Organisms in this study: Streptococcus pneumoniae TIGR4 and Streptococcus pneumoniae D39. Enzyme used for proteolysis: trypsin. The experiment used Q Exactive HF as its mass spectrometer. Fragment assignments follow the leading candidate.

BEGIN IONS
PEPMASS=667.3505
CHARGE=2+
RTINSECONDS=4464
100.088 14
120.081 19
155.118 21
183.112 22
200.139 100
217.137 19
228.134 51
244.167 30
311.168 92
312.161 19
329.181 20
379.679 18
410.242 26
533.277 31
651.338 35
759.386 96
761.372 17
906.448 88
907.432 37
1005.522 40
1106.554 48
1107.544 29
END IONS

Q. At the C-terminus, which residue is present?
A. R, arginine.

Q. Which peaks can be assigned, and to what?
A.
  533.277 y4
  759.386 y6
  906.448 y7
  1005.522 y8
  1106.554 y9
  228.134 b2
  329.181 b3
  311.168 b3-H2O
  312.161 b3-NH3
  410.242 b4-H2O
  200.139 a2
  120.081 imm(F)

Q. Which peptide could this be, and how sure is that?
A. NLTVFPENMIR 0.99

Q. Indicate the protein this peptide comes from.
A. Adenylosuccinate lyase (purB, A0A0H2ZQC4, Streptococcus pneumoniae), residues 333 to 343.

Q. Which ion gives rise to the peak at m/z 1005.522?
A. m/z 1005.522 is labelled y8, which refers to the last 8 residues (VFPENMIR), charge 1+.

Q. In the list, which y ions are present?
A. y4, y6, y7, y8 and y9.